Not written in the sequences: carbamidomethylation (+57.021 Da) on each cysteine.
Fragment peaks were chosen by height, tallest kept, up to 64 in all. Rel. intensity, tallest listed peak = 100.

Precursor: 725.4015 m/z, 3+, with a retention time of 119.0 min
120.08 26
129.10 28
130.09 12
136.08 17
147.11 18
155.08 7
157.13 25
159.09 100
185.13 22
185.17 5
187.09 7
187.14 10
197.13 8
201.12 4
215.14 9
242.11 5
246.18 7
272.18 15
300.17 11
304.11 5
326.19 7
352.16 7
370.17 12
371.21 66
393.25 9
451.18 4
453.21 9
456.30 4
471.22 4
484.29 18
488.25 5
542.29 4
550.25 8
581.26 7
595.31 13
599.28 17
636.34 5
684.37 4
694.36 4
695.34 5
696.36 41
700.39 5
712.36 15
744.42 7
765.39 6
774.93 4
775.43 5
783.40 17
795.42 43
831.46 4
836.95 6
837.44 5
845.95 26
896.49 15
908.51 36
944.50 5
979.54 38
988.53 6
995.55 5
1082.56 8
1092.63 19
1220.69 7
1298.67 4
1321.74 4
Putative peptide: AIWLPGSQTQLALVTSDFVK [very high, 99%]
Modifications: none
Explained intensity: 76%
Protein match: Protein purity of essence (LOC113494523, A0A7E5VK81)
Organism: Trichoplusia ni
Fragment ions: immonium F = 120.08; y1-H2O = 129.10; y1-NH3 = 130.09; y1 = 147.11; internal PG = 155.08; a2 = 157.13; immonium W = 159.09; b2 = 185.13; y3^2+ = 197.13; internal VT = 201.12; internal PGS = 242.11; y2 = 246.18; internal IW-CO = 272.18; internal IW = 300.17; internal TSD = 304.11; internal PGSQ = 370.17; b3 = 371.21; y3 = 393.25; internal TSDF = 451.18; a4 = 456.30; internal PGSQT = 471.22; b4 = 484.29; y5 = 595.31; internal PGSQTQ = 599.28; y6 = 696.36; y7 = 795.42; y16-H2O^2+ = 836.95; y16-NH3^2+ = 837.44; y16^2+ = 845.95; y8 = 908.51; y9 = 979.54; b10 = 1082.56; y10 = 1092.63; y11 = 1220.69; y12 = 1321.74

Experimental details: The sample comes from Trichoplusia ni. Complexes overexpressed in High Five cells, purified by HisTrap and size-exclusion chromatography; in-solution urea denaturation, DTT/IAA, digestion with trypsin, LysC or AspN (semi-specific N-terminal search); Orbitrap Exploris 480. Experimental condition: strain: High Five cells; material: purified recombinant human UBR4/KCMF1/CALM1 complex with copurified insect proteins; extract: HisTrap affinity and size-exclusion purification. Digestion: trypsin. Which instrument and fragmentation? Orbitrap Exploris 480 and HCD.